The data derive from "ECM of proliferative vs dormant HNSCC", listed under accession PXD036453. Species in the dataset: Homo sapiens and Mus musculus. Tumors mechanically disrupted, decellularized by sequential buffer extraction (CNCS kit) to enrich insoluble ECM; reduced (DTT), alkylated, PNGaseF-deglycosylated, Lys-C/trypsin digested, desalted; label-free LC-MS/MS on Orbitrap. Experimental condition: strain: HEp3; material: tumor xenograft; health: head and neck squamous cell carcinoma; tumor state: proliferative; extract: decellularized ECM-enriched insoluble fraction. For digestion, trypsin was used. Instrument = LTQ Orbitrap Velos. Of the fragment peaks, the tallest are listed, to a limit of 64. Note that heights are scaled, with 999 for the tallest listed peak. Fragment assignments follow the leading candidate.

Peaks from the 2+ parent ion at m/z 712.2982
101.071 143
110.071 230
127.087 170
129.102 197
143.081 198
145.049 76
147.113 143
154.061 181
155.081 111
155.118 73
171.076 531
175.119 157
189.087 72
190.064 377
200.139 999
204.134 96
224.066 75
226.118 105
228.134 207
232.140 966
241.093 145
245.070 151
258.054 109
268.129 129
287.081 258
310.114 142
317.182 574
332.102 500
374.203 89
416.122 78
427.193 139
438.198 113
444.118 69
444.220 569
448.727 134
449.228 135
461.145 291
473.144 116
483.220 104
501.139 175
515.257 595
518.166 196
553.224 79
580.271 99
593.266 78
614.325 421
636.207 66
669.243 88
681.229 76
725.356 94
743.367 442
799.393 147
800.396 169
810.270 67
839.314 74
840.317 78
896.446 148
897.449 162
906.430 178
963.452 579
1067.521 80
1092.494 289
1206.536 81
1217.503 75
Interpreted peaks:
175.12	y1 +R
232.14	y2 +G
444.22	y4 +PD
515.26	y5 +A
614.33	y6 +V
743.37	y7 +E
906.43	y8 +Y
963.45	y9 +G
1092.49	y10 +E
1206.54	y11 +N
332.10	b2 +[+57.0215]-C[+57.0215]N
461.15	b3 +E
518.17	b4 +G
681.23	b5 +Y
810.27	b6 +E
427.19	y4-NH3
725.36	y7-H2O
444.12	b3-NH3
501.14	b4-NH3
190.06	a1
Ranking:
1) [+57.0215]-C[+57.0215]NEGYEVAPDGR [0.90]
Mods: carbamidomethylation on the N-terminus and carbamidomethylation on C1
Molecular formula: C57H86N18O23S
Calculated monoisotopic mass: 1422.5834 Da
Neutral mass: 1422.582 Da
Order not fixed by the main ion series: P9-D10